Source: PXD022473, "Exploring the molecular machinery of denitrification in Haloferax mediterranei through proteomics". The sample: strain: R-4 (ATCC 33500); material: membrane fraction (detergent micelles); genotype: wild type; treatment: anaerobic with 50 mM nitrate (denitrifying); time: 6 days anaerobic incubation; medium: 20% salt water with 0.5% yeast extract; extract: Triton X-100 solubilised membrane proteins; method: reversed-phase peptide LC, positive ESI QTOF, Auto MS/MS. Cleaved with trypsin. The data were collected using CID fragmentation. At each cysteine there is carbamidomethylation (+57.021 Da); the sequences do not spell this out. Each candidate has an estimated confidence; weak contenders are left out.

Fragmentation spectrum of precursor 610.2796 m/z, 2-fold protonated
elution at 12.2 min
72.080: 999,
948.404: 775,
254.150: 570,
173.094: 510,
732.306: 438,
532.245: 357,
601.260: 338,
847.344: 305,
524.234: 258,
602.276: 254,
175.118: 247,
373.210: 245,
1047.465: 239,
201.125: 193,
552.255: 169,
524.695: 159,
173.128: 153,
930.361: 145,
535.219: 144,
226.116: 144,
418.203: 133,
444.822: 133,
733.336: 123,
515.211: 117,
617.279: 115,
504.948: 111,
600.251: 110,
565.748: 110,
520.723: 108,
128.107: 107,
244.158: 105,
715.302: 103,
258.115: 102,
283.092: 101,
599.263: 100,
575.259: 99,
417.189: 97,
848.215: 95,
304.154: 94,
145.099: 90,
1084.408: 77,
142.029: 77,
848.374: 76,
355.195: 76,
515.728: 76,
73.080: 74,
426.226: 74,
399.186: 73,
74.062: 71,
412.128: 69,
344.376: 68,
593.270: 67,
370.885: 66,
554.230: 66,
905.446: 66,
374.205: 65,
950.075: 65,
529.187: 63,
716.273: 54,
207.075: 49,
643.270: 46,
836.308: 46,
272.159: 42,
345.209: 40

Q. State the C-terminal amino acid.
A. R = arginine.

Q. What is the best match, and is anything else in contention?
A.
#1 ATVTDEANNER, 99%

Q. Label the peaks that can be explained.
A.
y1	175.12
y3	418.20
y4	532.25
y7	847.34
y8	948.40
y9	1047.47
y9²⁺	524.23
b2	173.09
b3	272.16
b4	373.21
b6	617.28
y4-NH3	515.21
y6-NH3	715.30
y9-NH3²⁺	515.73
y10-H2O²⁺	565.75
b3-H2O	254.15
b4-H2O	355.20
b6-H2O	599.26
a2	145.10
a4	345.21
internal TV-CO	173.13
internal TV	201.13
imm(V)	72.08